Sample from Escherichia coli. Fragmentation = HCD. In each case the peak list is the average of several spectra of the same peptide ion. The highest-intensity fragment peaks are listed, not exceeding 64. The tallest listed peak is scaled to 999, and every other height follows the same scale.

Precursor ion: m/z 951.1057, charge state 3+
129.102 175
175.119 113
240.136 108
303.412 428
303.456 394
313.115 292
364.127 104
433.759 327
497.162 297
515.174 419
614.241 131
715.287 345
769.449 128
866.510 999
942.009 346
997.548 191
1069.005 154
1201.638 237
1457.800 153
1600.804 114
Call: Q[Gln->pyro-Glu]GGSSDVTPNGFSAM[Oxidation]NTGFMPPLAAIER (0.90)
Calculated monoisotopic mass: 2850.2953 Da
Matched intensity: 67%
Cleavages seen: 9 of 27
Residues the ladder does not order: Q1-S4, S5-D6, P9-T17, G18-F19, P22-E27
Ion assignments:
129.102 175 n/a
175.119 113 y1
240.136 108 n/a
303.412 428 n/a
303.456 394 n/a
313.115 292 b4
364.127 104 n/a
433.759 327 y8^2
497.162 297 b6-18
515.174 419 b6
614.241 131 b7
715.287 345 b8
769.449 128 y7
866.510 999 y8
942.009 346 n/a
997.548 191 y9
1069.005 154 y20^2
1201.638 237 y11
1457.800 153 n/a
1600.804 114 n/a